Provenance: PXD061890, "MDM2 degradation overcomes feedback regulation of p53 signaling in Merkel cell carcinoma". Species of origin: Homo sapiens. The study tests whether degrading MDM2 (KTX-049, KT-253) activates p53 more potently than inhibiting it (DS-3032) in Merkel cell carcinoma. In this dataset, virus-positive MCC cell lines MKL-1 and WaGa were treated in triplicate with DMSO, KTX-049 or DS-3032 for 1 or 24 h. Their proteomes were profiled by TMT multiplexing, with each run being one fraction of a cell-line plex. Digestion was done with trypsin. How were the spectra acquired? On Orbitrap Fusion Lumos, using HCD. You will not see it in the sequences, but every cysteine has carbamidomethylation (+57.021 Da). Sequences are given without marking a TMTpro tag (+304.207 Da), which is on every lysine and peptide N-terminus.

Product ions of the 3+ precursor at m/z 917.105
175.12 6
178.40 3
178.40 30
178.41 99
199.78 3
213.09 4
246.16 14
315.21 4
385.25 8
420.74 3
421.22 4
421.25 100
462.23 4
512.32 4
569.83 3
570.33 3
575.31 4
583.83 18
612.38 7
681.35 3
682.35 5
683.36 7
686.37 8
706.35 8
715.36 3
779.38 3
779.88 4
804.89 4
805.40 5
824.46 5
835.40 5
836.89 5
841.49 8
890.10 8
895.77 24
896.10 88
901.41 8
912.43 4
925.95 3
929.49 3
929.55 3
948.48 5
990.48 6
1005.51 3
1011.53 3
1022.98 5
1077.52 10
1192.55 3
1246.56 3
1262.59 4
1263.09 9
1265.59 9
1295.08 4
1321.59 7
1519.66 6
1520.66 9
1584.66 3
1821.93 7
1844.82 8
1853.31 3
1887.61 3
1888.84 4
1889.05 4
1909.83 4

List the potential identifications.
- PARPDPIDM(+15.99)DEDELEMLSEAR, probability 0.99

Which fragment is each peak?
- 175.12: y1
- 246.16: y2
- 315.21: b3++
- 421.25: b5++
- 462.23: y4
- 575.31: y5
- 583.83: b8++
- 612.38: b3-NH3
- 706.35: y6
- 779.38: b11++
- 779.88: b11++ 13C
- 824.46: b5-NH3
- 835.40: y7
- 836.89: b12++
- 841.49: b5
- 895.77: parent-CH4SO+++
- 901.41: b13++
- 948.48: y8
- 1077.52: y9
- 1192.55: y10
- 1321.59: y11
- 1519.66: y13-CH4SO
- 1520.66: y13-CH4SO 13C
- 1844.82: y16-CH4SO